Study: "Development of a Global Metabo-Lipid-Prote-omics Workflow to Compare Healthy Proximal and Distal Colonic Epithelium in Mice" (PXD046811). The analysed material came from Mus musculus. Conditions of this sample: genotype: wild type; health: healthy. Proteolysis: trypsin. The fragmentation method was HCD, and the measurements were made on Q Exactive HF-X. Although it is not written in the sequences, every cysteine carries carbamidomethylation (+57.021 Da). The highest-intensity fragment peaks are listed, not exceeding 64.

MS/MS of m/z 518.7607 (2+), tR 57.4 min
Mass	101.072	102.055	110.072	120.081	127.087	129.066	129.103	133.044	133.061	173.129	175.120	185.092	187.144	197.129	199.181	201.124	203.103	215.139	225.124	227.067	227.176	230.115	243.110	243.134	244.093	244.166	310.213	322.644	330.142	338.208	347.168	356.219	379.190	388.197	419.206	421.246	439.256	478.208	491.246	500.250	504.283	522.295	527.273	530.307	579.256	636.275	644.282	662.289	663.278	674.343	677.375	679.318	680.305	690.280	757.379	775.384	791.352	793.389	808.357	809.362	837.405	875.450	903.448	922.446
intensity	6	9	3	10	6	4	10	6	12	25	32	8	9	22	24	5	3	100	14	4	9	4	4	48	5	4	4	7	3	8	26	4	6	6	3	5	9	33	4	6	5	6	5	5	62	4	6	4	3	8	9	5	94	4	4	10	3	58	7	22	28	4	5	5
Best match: ELLTTMGDR isolated at M+1 (90%); LSRFENDR (5%)
The evidence is split between these peptides.
Modifications: none
Calculated monoisotopic mass: 1034.5066 Da
Share of listed intensity explained: 65%
Residues whose order the peaks leave open: E1-L2, G7-D8
Interpreted peaks (best match): y1 175.120; y3 347.168; y4 478.208; y5 579.256; y6 680.305; y7 793.389; b2 243.134; b3 356.219; y3-NH3 330.142; y6-H2O 662.289; y6-NH3 663.278; y7-H2O 775.384; y7-H2O^2+ 388.197; b2-H2O 225.124; b3-H2O 338.208; b4-H2O 439.256; a1 102.055; a2 215.139; int(TT-H2O) 185.092; int(LL-CO) 199.181; int(TT) 203.103; int(LL) 227.176